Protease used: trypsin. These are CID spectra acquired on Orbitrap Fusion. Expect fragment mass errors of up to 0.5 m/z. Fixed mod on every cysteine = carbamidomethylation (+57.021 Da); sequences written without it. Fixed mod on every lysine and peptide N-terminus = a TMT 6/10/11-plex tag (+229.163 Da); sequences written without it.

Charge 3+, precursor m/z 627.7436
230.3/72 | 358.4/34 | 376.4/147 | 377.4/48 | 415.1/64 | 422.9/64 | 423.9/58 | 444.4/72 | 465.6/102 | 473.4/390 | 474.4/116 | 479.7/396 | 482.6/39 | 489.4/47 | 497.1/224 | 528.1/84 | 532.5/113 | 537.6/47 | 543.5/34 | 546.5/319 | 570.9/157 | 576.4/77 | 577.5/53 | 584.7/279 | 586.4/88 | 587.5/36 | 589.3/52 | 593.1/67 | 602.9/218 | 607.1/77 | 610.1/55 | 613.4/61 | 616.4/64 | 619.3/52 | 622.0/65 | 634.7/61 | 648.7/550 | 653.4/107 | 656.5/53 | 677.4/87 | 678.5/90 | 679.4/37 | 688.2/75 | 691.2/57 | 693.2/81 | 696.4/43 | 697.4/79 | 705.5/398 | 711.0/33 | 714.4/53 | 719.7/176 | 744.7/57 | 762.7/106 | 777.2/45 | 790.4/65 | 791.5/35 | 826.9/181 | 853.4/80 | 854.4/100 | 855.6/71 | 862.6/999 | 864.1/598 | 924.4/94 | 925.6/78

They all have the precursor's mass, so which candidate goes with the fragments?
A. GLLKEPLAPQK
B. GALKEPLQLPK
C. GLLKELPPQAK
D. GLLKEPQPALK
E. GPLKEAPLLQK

Best fit: B

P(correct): 0.99
Assigned peaks: 376.4: y1, 473.4: y2, 586.4: y3, 714.4: y4, 762.7: y9++, 532.5: y10+++, 479.7: b5++, 528.1: b6++, 584.7: b7++, 648.7: b8++, 377.4: y1 isotope, 474.4: y2 isotope, 587.5: y3 isotope